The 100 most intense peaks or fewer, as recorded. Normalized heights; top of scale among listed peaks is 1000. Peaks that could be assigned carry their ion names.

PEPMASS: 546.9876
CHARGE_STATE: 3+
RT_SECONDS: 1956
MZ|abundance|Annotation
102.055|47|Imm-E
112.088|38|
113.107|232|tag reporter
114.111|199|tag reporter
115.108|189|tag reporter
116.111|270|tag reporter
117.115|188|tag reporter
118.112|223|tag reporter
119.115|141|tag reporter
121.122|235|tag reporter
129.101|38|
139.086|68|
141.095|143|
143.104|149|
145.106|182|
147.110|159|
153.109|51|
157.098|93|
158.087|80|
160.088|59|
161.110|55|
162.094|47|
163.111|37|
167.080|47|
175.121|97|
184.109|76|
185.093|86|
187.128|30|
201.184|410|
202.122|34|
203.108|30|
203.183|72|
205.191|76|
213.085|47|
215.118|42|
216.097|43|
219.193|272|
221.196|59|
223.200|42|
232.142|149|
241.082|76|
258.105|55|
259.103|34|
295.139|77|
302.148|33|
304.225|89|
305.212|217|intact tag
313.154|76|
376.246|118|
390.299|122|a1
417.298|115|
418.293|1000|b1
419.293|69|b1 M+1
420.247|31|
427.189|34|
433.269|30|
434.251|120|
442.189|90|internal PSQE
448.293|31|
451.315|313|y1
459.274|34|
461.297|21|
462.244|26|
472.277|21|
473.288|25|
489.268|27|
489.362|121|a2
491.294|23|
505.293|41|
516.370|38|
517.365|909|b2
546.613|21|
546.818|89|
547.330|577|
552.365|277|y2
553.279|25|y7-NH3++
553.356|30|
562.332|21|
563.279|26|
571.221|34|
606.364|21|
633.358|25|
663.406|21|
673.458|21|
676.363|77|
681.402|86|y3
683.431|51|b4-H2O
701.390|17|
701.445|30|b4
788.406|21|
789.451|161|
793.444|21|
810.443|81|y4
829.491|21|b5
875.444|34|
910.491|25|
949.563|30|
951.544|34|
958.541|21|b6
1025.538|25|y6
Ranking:
  (itraq8)-LVPSQEETK(itraq8) (prob. 0.99)
Modified residues: an iTRAQ 8-plex tag on the N-terminus and an iTRAQ 8-plex tag on K9
Elemental formula: C58[13C]14H123N17[15N]2O23
Monoisotopic mass: 1637.9450 Da
Precursor error: -2.4 ppm
Protein match: Nuclear autoantigenic sperm protein (NASP, P49321)
Order not fixed by the main ion series: none

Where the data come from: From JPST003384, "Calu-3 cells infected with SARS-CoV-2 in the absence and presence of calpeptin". The origin of the sample is Homo sapiens. Sample details: strain: Calu-3; material: cells. Enzymatic digestion was performed using trypsin. Recorded on TripleTOF 5600.